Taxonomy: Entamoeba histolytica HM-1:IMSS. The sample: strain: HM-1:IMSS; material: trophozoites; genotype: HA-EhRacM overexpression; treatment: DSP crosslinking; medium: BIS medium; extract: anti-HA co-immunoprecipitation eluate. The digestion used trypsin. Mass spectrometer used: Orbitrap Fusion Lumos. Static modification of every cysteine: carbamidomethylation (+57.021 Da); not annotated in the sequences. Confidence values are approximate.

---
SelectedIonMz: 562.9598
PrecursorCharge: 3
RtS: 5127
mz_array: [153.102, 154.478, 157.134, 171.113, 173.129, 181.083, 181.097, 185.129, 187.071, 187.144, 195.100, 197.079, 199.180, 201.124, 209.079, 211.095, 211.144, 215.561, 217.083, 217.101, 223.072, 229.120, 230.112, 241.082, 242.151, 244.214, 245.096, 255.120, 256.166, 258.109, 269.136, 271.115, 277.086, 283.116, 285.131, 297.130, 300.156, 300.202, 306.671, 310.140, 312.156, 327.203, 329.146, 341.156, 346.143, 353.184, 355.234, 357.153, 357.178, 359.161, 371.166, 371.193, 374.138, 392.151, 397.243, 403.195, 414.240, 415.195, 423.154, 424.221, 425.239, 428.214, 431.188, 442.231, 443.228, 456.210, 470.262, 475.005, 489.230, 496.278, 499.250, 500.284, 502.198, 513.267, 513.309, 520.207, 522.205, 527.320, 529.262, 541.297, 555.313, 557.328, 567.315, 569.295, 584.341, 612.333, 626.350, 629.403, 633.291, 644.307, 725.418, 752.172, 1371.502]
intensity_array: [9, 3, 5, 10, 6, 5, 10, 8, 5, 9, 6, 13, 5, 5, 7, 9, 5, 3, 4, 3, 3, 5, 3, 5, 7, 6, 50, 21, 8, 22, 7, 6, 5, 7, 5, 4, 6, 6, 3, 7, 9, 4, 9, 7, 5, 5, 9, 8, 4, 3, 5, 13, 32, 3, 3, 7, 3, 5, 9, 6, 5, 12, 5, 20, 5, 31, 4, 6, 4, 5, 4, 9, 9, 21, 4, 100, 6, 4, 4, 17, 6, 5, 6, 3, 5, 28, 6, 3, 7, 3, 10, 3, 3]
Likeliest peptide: VAADALAILDTIPM(ox)EQ
Certainty: 0.99
Modifications: oxidation on M14; Precursor mass error: +1.8 ppm; Intensity explained: 43%; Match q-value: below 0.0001; Neutral mass: 1685.858 Da; Order not fixed by the main ion series: V1-A2, L9-T11, M14-Q16
Peak assignments: b2-H2O+ = 153.102, b2+ = 171.113, b3+ = 242.151, int ALA = 256.166, y2-H2O+ = 258.109, int DAL = 300.156, int AADA = 329.146, b4+ = 357.178, int ADAL = 371.193, int PM(ox)E = 374.138, y3+ = 423.154, b5+ = 428.214, y4-CH4SO+ = 456.210, y4-H2O+ = 502.198, y4+ = 520.207, b6+ = 541.297, y5-CH4SO+ = 569.295, a7+ = 584.341, b7+ = 612.333, y5+ = 633.291, b8+ = 725.418